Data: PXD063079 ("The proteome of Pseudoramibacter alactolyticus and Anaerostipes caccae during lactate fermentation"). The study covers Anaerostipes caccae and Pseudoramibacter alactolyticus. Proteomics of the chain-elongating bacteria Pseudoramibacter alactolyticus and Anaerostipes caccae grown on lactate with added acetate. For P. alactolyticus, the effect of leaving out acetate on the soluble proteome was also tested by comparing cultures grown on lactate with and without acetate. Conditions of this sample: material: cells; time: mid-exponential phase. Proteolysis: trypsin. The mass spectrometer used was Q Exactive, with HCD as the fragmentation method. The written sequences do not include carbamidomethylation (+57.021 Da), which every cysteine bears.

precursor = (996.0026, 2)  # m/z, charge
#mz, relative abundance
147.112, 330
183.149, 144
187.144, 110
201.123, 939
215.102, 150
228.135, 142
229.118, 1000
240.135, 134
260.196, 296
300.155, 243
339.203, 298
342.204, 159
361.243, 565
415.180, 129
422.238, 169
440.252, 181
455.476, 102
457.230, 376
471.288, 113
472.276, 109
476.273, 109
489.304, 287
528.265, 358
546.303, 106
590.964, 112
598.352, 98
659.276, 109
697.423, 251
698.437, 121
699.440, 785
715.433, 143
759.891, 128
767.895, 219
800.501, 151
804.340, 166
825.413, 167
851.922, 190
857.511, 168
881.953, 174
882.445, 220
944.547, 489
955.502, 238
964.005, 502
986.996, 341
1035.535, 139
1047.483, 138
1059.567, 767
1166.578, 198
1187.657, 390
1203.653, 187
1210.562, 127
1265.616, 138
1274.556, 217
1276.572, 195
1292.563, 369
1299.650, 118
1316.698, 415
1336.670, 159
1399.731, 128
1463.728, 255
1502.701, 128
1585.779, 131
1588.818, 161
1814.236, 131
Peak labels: 147.112: y1 +K, 260.196: y2 +L, 361.243: y3 +T, 489.304: y4 +Q, 699.440: y6 +PL, 800.501: y7 +T, 857.511: y8 +G, 944.547: y9 +S, 1059.567: y10 +D, 1187.657: y11 +K, 1316.698: y12 +E, 1463.728: y13 +M[Oxidation], 767.895: y14(2+) +A, 825.413: y15(2+) +D, 881.953: y16(2+) +L, 229.118: b2 +DI, 342.204: b3 +L, 457.230: b4 +D, 528.265: b5 +A, 804.340: b7 +M[Oxidation]E, 1047.483: b9 +KD, 1292.563: b12 +SGT, 1502.701: b14 +PL, 471.288: y4-H2O, 472.276: y4-NH3, 1274.556: b12-H2O, 201.123: a2, 964.005: precursor-CH4SO(2+), 986.996: precursor-H2O(2+), 300.155: internal-LDA, 339.203: internal-PLQ, 440.252: internal-TPLQ
Putative IDs:
1. DILDAM[Oxidation]EKDSGTPLQTLK: 99%
Chemical formula: C84H143N21O32S
Mass error: -1.1 ppm
Matched intensity: 70%
Cleavages seen: 15 of 17
Source protein: Glycerol kinase (glpK, E6MJW5)
Taxon: Pseudoramibacter alactolyticus
Order not fixed by the main ion series: D1-I2, P13-L14